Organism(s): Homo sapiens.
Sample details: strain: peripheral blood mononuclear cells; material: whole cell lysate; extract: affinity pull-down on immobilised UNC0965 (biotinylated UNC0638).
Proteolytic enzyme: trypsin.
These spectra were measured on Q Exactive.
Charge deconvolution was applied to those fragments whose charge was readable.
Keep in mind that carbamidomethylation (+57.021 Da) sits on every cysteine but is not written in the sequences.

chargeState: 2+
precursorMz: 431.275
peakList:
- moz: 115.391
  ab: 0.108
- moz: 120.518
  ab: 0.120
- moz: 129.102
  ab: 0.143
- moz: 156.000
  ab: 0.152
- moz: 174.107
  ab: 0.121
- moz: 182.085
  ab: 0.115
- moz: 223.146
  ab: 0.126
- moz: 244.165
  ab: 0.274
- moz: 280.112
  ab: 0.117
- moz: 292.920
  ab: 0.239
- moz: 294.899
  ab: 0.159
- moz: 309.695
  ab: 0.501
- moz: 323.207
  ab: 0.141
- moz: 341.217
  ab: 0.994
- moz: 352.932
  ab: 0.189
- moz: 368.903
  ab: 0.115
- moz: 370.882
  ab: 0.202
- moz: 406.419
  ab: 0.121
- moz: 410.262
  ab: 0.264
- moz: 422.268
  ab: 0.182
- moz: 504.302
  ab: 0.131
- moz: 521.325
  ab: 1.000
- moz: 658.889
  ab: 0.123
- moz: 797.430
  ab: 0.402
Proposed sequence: RVHKPPK (leaning, 65%); alternatively other (doubtful, 35%)
Measured neutral mass: 860.535 Da
Marked peaks: 129.102 y1-H2O+, 244.165 y2+, 309.695 b5++, 323.207 y3-H2O+, 341.217 y3+, 422.268 precursor-H2O++, 504.302 b4-NH3+, 521.325 b4+